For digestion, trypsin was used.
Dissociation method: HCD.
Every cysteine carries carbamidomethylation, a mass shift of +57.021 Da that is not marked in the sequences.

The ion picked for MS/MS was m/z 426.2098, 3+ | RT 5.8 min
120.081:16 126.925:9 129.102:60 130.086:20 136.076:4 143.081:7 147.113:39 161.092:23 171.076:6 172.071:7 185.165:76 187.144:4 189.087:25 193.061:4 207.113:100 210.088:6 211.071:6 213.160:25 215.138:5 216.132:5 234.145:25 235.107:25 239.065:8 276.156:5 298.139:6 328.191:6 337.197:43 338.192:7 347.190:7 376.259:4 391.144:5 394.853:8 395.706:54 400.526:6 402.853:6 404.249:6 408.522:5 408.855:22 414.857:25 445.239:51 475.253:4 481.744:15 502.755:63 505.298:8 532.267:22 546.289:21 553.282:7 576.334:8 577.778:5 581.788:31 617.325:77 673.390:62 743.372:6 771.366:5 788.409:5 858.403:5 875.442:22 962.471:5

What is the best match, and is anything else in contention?
NGTDVDRDGLSK (confidence 0.99)

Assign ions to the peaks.
* 147.113 = y(1)
* 234.145 = y(2)
* 404.249 = y(4)
* 338.192 = y(6)++
* 395.706 = y(7)++
* 445.239 = y(8)++
* 502.755 = y(9)++
* 553.282 = y(10)++
* 581.788 = y(11)++
* 172.071 = b(2)
* 129.102 = y(1)-H2O
* 130.086 = y(1)-NH3
* 216.132 = y(2)-H2O
Probable second peptide in the scan: VLTSSDPAEKTK, 3+, precursor 425.90. Ions: b(2) 213.160, y(4) 505.298, y(5) 576.334, y(6) 673.390, y(7) 788.409, y(8) 875.442